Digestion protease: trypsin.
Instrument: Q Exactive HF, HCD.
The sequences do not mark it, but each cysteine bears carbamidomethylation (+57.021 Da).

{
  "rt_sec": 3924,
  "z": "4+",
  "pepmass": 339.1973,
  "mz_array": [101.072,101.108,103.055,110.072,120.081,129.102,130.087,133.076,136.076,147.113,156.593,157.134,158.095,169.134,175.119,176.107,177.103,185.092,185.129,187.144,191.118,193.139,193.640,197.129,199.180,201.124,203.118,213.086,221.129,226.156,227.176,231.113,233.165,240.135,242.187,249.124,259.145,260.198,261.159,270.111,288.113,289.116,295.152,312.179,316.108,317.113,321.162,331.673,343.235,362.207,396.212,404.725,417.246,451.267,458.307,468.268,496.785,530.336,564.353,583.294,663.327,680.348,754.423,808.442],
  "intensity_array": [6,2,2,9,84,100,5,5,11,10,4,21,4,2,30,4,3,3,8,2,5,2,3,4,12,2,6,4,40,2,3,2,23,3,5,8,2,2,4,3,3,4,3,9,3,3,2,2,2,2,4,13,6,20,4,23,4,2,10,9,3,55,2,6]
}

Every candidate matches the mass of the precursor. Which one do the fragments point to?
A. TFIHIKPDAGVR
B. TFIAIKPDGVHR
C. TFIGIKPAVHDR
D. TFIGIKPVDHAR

Best fit: B
Matches (b and y ions) = 5 for A, 11 for B, 5 for C and 5 for D.

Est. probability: 0.99
Matched peaks:
imm(K) 101.108
imm(H) 110.072
imm(F) 120.081
y2^2 156.593
IA-CO internal 157.134
y1-NH3 158.095
y1 175.119
PD-CO internal 185.092
IA internal 185.129
PD internal 213.086
a2 221.129
KP internal 226.156
b2-H2O 231.113
FI-CO internal 233.165
IK internal 242.187
b2 249.124
FI internal 261.159
PDG internal 270.111
y2-NH3 295.152
y2 312.179
y6-H2O^2 331.673
b3 362.207
y7-NH3^2 396.212
y7^2 404.725
y4 468.268
y9^2 496.785
y5 583.294
y6-NH3 663.327
y6 680.348
y7 808.442